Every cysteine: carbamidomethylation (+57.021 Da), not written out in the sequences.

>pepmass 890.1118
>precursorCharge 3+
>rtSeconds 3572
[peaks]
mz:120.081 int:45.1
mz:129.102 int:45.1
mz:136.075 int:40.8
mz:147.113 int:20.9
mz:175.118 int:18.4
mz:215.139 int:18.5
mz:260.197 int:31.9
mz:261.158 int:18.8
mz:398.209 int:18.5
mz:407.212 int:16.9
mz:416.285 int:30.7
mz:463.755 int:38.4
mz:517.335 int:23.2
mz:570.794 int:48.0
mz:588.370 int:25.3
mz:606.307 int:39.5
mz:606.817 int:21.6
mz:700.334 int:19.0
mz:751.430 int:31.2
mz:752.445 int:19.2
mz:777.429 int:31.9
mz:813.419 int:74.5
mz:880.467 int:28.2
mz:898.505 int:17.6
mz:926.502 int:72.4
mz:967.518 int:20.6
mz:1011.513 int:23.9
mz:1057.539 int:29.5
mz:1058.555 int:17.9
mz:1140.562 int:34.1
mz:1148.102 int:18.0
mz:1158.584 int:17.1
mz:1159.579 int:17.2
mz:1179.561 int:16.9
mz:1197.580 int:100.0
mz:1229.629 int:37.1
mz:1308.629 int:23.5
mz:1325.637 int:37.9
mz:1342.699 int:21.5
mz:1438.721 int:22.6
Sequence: DRGNVASLIMTALQGEMEYATGVLK picked at isotope +1
Match confidence: 85%
Molecular formula: C114H191N31O38S2
Calculated mass: 2666.3408 Da
Explained intensity: 76%
Bond coverage: 17 of 24
Species: Homo sapiens
Neutral mass: 2667.314 Da (M+1 peak)
Fragment matches: 129.10 [y1-H2O], 136.08 [immonium Y], 147.11 [y1], 260.20 [y2], 398.21 [b8-H2O 2+], 407.21 [b8 2+], 416.29 [y4], 463.76 [b9 2+], 517.34 [y5], 588.37 [y6], 606.31 [b12-H2O 2+], 700.33 [b7], 751.43 [y7], 813.42 [b8], 880.47 [y8], 898.51 [a9], 926.50 [b9], 1011.51 [y9], 1057.54 [b10], 1140.56 [y10], 1158.58 [b11], 1159.58 [b11 M+1], 1179.56 [y11-H2O], 1197.58 [y11], 1229.63 [b12], 1325.64 [y12], 1342.70 [b13], 1438.72 [y13]

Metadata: In terms of species, the sample is from Homo sapiens. The proteins had been digested by trypsin. Fragmentation: HCD.